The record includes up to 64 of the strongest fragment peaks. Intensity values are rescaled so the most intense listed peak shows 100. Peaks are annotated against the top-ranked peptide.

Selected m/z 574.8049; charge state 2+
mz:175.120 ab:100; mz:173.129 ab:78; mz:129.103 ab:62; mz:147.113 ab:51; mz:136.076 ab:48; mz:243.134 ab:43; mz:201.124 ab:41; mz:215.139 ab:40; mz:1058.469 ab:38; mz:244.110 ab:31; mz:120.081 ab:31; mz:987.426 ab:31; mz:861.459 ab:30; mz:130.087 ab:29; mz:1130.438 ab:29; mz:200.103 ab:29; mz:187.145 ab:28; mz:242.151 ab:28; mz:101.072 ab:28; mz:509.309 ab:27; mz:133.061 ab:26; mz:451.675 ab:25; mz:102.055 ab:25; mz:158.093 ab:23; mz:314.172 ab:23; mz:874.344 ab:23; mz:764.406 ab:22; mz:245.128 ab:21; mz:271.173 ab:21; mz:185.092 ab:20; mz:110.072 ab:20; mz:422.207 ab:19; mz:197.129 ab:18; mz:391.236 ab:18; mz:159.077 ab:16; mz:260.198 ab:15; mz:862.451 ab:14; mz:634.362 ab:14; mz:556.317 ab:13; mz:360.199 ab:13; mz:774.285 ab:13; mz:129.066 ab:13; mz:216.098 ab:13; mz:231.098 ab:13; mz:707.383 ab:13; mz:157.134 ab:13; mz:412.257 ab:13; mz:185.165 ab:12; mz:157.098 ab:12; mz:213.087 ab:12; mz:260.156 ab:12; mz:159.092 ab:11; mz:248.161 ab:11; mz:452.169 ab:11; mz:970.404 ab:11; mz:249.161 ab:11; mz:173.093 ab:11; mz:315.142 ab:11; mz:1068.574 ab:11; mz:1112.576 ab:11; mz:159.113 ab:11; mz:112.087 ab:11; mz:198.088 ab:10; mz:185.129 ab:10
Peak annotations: 175.120 y1 +R, 707.383 y7, 764.406 y8 +G, 861.459 y9 +P, 201.124 b2 +SL, 158.093 y1-NH3, 173.129 a2, 200.103 GAA internal, 242.151 ALG internal, 112.087 imm R-NH3, 136.076 imm Y
Suggested sequence: SLSPGGAALGYR
Confidence: very likely, 90%
Mods: none; Formula: C50H81N15O16; Monoisotopic mass: 1147.5986 Da; Precursor mass error: -2.9 ppm; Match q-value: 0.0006; Organism: Homo sapiens; Measured neutral mass: 1147.595 Da; Residues the ladder does not order: S1-L2, G6-Y11

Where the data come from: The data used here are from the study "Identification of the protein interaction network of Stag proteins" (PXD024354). Source species: Homo sapiens. The study maps chromatin-bound STAG1 (SA1) interaction partners in HCT116 cells with and without acute auxin-induced RAD21 (cohesin) degradation. SA1 immunoprecipitations from untreated, auxin-treated, control siRNA and SA1 siRNA cells, plus IgG mock pulldowns, were compared by label-free quantification in three biological replicates. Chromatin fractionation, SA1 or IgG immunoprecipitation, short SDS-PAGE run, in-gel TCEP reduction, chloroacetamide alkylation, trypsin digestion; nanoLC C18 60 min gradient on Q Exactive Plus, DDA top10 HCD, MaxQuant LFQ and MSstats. Digestion: trypsin. Processing: isotope clusters collapsed and converted to charge 1; other peaks left as measured.